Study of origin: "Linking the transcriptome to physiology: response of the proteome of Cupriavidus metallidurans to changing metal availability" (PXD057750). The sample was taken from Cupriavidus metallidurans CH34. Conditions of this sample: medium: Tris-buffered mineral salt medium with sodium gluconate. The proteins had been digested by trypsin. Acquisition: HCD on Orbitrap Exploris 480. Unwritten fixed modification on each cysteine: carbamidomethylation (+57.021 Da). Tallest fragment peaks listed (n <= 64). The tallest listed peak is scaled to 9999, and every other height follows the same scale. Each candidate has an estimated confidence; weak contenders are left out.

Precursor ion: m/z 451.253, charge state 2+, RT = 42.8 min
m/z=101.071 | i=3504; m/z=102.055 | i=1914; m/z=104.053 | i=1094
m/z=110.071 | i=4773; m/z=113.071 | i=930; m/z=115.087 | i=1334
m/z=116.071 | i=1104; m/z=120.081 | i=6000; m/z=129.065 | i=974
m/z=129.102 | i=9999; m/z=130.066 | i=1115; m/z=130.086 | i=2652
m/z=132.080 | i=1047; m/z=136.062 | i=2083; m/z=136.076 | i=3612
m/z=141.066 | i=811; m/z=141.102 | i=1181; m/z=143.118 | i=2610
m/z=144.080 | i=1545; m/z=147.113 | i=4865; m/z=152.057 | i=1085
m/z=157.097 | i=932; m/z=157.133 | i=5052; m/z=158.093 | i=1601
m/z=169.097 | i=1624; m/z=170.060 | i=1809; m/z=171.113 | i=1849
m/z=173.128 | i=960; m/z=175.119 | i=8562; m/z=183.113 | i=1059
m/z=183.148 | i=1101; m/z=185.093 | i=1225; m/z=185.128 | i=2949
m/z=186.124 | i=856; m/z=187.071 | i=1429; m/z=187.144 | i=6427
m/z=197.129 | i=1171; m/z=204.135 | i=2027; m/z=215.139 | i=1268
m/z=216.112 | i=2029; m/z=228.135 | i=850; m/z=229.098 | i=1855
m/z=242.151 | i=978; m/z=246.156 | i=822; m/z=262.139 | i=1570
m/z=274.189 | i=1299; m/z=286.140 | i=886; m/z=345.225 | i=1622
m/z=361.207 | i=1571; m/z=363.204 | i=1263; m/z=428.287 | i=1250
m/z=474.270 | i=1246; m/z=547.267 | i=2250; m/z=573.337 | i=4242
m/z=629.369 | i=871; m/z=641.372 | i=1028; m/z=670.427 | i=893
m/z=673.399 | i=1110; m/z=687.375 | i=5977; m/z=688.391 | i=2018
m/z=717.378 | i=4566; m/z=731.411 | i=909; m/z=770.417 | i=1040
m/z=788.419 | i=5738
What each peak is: 102.055 imm(E), 129.102 y1-H2O, 130.086 y1-NH3, 147.113 y1, 157.133 a2, 185.128 b2, 228.135 internal GLG, 242.151 b3, 262.139 y2, 286.140 internal GEV, 361.207 y3, 547.267 y5, 717.378 y7, 788.419 y8
Best hit: IAGLGEVDK (99%)
Modifications: none
Calculated mass: 900.4916 Da
Matched intensity: 32%
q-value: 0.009
From protein: Adenylate kinase (adk, Q1LR08)
Protein's organism: Cupriavidus metallidurans
Order not shown by the fragments: G5-E6